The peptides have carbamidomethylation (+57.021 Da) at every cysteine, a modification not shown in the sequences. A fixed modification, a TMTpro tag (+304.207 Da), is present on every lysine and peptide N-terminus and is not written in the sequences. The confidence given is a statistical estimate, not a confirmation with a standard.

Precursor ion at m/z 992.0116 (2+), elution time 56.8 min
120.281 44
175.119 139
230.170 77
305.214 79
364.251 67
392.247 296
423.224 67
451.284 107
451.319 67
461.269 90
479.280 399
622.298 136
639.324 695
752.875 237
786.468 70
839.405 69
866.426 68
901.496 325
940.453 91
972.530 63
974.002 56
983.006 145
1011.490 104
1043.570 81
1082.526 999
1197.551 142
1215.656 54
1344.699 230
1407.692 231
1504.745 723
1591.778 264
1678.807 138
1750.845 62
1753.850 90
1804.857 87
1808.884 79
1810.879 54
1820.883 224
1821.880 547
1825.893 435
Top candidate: SSPPIDAATAEPYGFR
ID confidence: confident, 99%
Monoisotopic mass: 1982.0070 Da; Mass error: +0.8 ppm; Share of listed intensity explained: 74%; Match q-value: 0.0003; Source protein: Microtubule-associated protein 1B (Map1b, P14873); Location: 1814-1829; Organism: Mus musculus; Cleavage: one end was not made by the enzyme
Fragment annotation: {"175.119": "y1", "639.324": "y5", "839.405": "y7", "940.453": "y8", "1011.490": "y9", "1082.526": "y10", "1197.551": "y11", "1407.692": "y13", "1504.745": "y14", "752.875": "y14^2", "1591.778": "y15", "392.247": "b1", "479.280": "b2", "786.468": "b5", "901.496": "b6", "972.530": "b7", "1043.570": "b8", "1215.656": "b10", "1344.699": "b11", "622.298": "y5-NH3", "461.269": "b2-H2O", "364.251": "a1", "451.284": "a2", "983.006": "p-H2O^2", "423.224": "int(PPID)", "305.214": "intact tag"}

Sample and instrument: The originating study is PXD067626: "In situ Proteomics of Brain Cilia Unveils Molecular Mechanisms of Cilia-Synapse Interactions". The analysed material came from Mus musculus. Conditions of this sample: extract: streptavidin-enriched biotinylated proteins; fraction: fraction 5. The enzyme used for digestion was trypsin. MS/MS fragmentation: HCD.